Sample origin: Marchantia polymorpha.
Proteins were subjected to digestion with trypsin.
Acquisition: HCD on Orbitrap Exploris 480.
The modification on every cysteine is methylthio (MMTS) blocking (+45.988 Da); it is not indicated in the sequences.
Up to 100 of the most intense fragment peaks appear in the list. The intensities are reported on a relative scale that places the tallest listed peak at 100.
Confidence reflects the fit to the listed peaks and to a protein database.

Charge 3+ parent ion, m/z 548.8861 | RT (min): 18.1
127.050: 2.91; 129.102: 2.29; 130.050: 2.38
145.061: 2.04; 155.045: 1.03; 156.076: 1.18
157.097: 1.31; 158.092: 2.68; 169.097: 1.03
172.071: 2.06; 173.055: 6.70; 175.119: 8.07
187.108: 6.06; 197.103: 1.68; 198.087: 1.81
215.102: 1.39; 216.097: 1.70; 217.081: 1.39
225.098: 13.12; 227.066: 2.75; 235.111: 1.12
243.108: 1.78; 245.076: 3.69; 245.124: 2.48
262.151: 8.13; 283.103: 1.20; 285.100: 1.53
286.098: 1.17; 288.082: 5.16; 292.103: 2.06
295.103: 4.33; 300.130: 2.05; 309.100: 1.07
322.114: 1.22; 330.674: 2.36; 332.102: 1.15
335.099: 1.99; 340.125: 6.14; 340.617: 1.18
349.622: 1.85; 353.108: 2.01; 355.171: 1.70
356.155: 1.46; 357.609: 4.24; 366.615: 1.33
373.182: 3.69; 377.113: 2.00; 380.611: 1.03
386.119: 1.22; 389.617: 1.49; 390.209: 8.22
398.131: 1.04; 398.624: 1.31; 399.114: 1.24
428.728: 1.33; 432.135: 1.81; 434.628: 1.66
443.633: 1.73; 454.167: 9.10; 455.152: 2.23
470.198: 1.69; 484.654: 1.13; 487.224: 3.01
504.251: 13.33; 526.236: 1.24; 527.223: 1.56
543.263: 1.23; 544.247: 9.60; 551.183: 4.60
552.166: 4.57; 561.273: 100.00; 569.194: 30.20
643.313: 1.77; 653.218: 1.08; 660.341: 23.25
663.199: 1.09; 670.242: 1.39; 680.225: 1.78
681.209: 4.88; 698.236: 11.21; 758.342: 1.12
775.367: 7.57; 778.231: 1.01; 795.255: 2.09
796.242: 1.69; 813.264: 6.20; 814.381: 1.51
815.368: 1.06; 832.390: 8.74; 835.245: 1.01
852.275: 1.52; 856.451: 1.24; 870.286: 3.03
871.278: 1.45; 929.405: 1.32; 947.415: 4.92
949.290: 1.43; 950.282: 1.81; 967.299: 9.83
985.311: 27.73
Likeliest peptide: HSDNDEN[Deamidated]GDVGNQSR [very strong]
Mods: deamidation on N7; Formula: C61H93N23O31; Precursor mass error: -2.6 ppm; Explained intensity: 87%; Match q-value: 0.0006; From protein: dynamin GTPase (AXG93_1838s1110, A0A176WGT2); Residues: 921-935; Organism: Marchantia polymorpha
Assigned peaks: 175.119 -> y1, 262.151 -> y2, 390.209 -> y3, 504.251 -> y4, 561.273 -> y5, 660.341 -> y6, 330.674 -> y6^2+, 775.367 -> y7, 832.390 -> y8, 947.415 -> y9, 225.098 -> b2, 340.125 -> b3, 454.167 -> b4, 569.194 -> b5, 285.100 -> b5^2+, 698.236 -> b6, 349.622 -> b6^2+, 813.264 -> b7, 870.286 -> b8, 985.311 -> b9, 158.092 -> y1-17, 245.124 -> y2-17, 373.182 -> y3-17, 487.224 -> y4-17, 543.263 -> y5-18, 544.247 -> y5-17, 643.313 -> y6-17, 758.342 -> y7-17, 814.381 -> y8-18, 815.368 -> y8-17, 929.405 -> y9-18, 322.114 -> b3-18, 551.183 -> b5-18, 552.166 -> b5-17, 680.225 -> b6-18, 681.209 -> b6-17, 340.617 -> b6-18^2+, 795.255 -> b7-18, 796.242 -> b7-17, 398.131 -> b7-18^2+, 398.624 -> b7-17^2+, 852.275 -> b8-18, 967.299 -> b9-18, 197.103 -> a2, 670.242 -> a6, 129.102 -> int. VG-28, 145.061 -> int. N[Deamidated]G-28, 157.097 -> int. VG, 172.071 -> int. GN, 173.055 -> int. N[Deamidated]G, 187.108 -> int. DV-28, 198.087 -> int. QS-18, 215.102 -> int. DV, 216.097 -> int. QS, 217.081 -> int. DE-28, 227.066 -> int. DE-18, 243.108 -> int. NQ, 245.076 -> int. DE, 288.082 -> int. N[Deamidated]GD, 300.130 -> int. GNQ, 432.135 -> int. SDND